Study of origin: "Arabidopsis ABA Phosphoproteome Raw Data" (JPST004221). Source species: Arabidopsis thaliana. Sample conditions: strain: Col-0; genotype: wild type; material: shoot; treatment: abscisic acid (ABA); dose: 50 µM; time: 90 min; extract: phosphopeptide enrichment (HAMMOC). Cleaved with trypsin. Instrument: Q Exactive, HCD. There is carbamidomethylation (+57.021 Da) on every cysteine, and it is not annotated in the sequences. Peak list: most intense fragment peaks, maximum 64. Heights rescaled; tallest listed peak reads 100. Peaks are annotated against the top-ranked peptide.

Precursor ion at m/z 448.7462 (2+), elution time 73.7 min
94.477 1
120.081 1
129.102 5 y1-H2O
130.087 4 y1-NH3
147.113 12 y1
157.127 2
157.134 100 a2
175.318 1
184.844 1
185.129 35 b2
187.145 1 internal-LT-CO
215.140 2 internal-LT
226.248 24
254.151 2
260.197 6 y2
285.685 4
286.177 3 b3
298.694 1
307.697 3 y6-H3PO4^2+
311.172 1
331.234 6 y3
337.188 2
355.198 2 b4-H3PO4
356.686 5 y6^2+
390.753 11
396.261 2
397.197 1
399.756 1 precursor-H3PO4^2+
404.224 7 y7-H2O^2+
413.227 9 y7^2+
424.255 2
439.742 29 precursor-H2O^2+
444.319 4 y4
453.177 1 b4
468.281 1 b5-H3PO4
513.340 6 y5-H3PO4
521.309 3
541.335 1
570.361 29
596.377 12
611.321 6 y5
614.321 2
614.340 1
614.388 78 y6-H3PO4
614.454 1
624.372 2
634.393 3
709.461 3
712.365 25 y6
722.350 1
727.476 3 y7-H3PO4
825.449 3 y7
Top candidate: ALTS[Phospho]LALK
How sure: 99%
Alternatives: -
Precursor error: -0.2 ppm
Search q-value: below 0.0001
Neutral mass: 895.478 Da